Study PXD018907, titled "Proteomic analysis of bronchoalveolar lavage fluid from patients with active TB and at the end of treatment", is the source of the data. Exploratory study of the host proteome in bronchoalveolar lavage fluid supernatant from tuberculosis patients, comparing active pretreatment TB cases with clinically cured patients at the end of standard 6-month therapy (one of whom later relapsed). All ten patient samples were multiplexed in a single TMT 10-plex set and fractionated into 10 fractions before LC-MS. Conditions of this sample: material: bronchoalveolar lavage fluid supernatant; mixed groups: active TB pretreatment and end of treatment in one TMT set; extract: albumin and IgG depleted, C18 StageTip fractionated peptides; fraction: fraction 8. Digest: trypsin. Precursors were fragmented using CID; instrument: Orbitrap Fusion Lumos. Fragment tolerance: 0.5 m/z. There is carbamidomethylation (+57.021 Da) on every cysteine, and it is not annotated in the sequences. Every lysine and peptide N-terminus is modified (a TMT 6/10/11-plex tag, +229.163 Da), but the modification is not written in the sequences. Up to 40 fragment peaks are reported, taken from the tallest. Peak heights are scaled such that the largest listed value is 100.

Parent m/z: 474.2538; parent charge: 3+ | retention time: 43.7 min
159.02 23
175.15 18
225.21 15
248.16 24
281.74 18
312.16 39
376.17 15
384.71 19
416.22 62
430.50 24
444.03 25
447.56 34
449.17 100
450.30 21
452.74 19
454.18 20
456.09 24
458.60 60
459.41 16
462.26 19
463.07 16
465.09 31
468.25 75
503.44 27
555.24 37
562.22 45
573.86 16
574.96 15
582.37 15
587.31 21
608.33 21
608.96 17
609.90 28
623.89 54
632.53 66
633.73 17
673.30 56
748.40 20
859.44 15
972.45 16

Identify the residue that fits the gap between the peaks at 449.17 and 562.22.
The gap is 113.05, which matches leucine or isoleucine (L/I), residue mass 113.08.

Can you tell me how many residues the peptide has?
It has 9 residues.

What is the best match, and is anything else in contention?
{"SVPCWLHHR": 0.99}

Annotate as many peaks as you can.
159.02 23 Imm-W
175.15 18 y1
225.21 15 y3++
248.16 24 none
281.74 18 y4++
312.16 39 y2
376.17 15 none
384.71 19 none
416.22 62 b2
430.50 24 b5++
444.03 25 none
447.56 34 none
449.17 100 y3
450.30 21 y3 13C
452.74 19 none
454.18 20 none
456.09 24 none
458.60 60 none
459.41 16 none
462.26 19 none
463.07 16 none
465.09 31 none
468.25 75 prec-H2O+++
503.44 27 y7++
555.24 37 b7++
562.22 45 y4
573.86 16 none
574.96 15 none
582.37 15 none
587.31 21 none
608.33 21 none
608.96 17 none
609.90 28 none
623.89 54 b8++
632.53 66 none
633.73 17 none
673.30 56 b4
748.40 20 y5
859.44 15 b5
972.45 16 b6

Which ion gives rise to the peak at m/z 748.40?
m/z 748.40 is identified as y5, representing the last 5 residues (WLHHR), charge 1+.